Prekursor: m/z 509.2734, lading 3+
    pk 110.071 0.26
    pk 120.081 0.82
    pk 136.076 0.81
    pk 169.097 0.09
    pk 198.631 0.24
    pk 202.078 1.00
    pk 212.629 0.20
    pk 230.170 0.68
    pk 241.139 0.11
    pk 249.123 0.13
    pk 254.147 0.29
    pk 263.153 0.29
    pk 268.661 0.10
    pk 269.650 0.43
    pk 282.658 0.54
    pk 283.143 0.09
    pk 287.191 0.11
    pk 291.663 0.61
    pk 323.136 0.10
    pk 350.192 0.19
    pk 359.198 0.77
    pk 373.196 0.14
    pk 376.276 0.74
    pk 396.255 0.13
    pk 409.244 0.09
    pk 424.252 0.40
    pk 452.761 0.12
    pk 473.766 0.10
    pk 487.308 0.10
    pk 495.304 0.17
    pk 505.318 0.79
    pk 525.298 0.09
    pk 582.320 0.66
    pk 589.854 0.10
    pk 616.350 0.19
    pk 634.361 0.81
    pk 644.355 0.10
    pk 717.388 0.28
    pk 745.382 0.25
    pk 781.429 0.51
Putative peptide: [TMT6plex]-GHTGYFEEK[TMT6plex] [99%]
Mods: a TMT 6/10/11-plex tag on the N-terminus and a TMT 6/10/11-plex tag on K9
Mass error: +0.3 ppm
Intensity explained: 71%
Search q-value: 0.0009
Neutral mass: 1524.798 Da
Cleavage: one end was not made by the enzyme
Residues whose order the peaks leave open: none
Labelled peaks: 110.071 imm(H); 120.081 imm(F); 136.076 imm(Y); 212.629 b2(2+); 230.170 whole tag; 254.147 b3-H2O(2+); 263.153 b3(2+); 282.658 b4-H2O(2+); 287.191 b1; 291.663 b4(2+); 373.196 b5(2+); 376.276 y1; 396.255 a2; 424.252 b2; 487.308 y2-H2O; 505.318 y2; 525.298 b3; 582.320 b4; 616.350 y3-H2O; 634.361 y3; 717.388 a5; 745.382 b5; 781.429 y4

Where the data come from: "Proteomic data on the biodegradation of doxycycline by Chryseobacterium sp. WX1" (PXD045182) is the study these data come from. Sample source (organism): Chryseobacterium sp. P567. A doxycycline-degrading bacterium, Chryseobacterium sp. WX1, was studied to understand the molecular basis of doxycycline degradation. Cells were grown in triplicate in degradation medium with or without doxycycline (50 mg/L) for 24 h, and proteomes were compared by TMT-labelled quantitative proteomics, with the pooled TMT sample fractionated into 14 runs. Sample conditions: strain: WX1; material: cells; time: 24 h; medium: doxycycline degradation medium. Enzyme used for proteolysis: trypsin. Run on Orbitrap Exploris 480, fragmented with HCD.